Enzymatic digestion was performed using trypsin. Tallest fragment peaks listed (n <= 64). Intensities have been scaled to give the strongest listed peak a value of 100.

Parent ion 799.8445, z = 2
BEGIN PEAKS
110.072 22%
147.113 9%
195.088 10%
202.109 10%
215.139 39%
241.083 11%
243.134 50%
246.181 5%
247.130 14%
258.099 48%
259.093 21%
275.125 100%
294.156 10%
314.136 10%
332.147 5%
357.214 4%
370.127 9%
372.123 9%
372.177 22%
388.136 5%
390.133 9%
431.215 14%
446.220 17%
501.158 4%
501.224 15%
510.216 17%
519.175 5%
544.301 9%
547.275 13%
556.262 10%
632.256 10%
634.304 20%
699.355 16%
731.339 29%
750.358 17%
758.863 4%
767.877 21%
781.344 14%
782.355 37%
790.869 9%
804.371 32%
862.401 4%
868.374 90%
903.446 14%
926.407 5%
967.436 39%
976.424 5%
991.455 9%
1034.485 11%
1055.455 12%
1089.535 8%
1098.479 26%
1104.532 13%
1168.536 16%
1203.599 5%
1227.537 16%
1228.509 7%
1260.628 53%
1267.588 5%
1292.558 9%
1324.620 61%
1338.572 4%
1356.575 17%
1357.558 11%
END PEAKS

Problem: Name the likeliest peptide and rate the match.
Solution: LEEEMVSM[Oxidation]SGDEVK
Est. probability: 90%
Could also be: n/a

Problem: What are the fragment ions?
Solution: 147.113 is y1, 215.139 is a2, 243.134 is b2, 246.181 is y2, 357.214 is y3-18, 370.127 is internal EEE-18, 372.123 is internal EEM-18, 372.177 is b3, 388.136 is internal EEE, 390.133 is internal EEM, 501.224 is b4, 519.175 is internal EEEM, 547.275 is y5, 632.256 is b5, 634.304 is y6, 731.339 is b6, 781.344 is y7, 804.371 is y8-64, 868.374 is y8, 903.446 is y9-64, 967.436 is y9, 1034.485 is y10-64, 1098.479 is y10, 1227.537 is y11, 1338.572 is y12-18, 1356.575 is y12

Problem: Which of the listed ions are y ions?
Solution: y1, y2, y5, y6, y7, y8, y9, y10, y11 and y12.

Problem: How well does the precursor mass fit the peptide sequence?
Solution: The calculated m/z equals 799.8498; accordingly, the error equals -6.7 ppm.